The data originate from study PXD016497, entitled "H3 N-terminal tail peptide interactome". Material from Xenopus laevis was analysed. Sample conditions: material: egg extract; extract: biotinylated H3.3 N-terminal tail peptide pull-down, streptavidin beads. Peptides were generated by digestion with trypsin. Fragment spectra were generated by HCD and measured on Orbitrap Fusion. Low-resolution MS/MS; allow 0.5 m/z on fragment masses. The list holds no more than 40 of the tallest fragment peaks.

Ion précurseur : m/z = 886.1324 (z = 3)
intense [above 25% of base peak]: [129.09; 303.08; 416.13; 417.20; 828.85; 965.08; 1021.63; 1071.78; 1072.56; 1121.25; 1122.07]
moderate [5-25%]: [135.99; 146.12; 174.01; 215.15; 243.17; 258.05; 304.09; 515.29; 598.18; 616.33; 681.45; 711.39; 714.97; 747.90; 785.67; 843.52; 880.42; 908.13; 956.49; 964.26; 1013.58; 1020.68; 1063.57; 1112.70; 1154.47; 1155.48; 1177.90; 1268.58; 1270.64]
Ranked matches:
- (+42.01)-MELVTILEKTVSPDRNELEAAQK (90%)
Modified residues: acetylation on the N-terminus
Chemical formula: C114H194N30O40S
Calculated monoisotopic mass: 2655.3789 Da
Error: -1.3 ppm
Precursor neutral mass: 2655.375 Da
Residues the ladder does not order: K9-S12, P13-E19, A20-K23
Fragment annotation: 417.20 y4; 1270.64 y11; 843.52 y15(2+); 908.13 y16(2+); 1071.78 y19(2+); 714.97 y19(3+); 1121.25 y20(2+); 1177.90 y21(2+); 785.67 y21(3+); 828.85 y22(3+); 174.01 b1; 303.08 b2; 416.13 b3; 515.29 b4; 616.33 b5; 129.09 y1-18; 598.18 b5-18; 711.39 b6-18; 146.12 a1; 880.42 parent-18(3+)